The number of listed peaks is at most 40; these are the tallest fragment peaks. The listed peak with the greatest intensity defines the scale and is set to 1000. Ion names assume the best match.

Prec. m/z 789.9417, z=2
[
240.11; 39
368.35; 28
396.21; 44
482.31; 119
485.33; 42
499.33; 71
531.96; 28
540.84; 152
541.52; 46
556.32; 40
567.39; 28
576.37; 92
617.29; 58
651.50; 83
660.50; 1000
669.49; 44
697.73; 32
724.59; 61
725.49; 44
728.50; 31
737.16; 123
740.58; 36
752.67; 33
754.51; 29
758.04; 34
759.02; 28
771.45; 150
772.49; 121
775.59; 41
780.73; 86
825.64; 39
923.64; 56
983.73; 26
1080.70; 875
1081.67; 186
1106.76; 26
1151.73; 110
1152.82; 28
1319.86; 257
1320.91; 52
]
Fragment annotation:
485.33,y5
556.32,y6
669.49,y7
825.64,y9
983.73,y11
1080.70,y12
540.84,y12^2+
1319.86,y15
660.50,y15^2+
724.59,y16^2+
499.33,b5
754.51,b8
651.50,y7-H2O
531.96,y12-H2O^2+
482.31,b5-NH3
576.37,y13^2+ or b13^2+
1151.73,y13 or b13
780.73,prec-H2O^2+
1081.67,y12 13C
1320.91,y15 13C
Top hit: MKPAAPGTGVIAGGPVR (99%)
Modifications: none
Molecular formula: C69H119N21O19S
Source protein: Small ribosomal subunit protein uS5 (rpsE, A6QJ75)
Residues: 96-112
Observed mass: 1577.869 Da

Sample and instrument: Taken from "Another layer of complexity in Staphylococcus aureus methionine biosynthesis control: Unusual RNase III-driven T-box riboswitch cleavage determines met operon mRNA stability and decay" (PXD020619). Sample organism: Staphylococcus aureus subsp. aureus str. Newman. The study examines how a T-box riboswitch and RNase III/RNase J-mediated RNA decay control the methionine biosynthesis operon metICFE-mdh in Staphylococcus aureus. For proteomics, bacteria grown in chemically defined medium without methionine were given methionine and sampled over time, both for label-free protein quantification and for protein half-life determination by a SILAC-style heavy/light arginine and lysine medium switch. Protease for the digest: trypsin. Fragmentation type: CID. The fragment scans are low resolution (about ±0.5 m/z).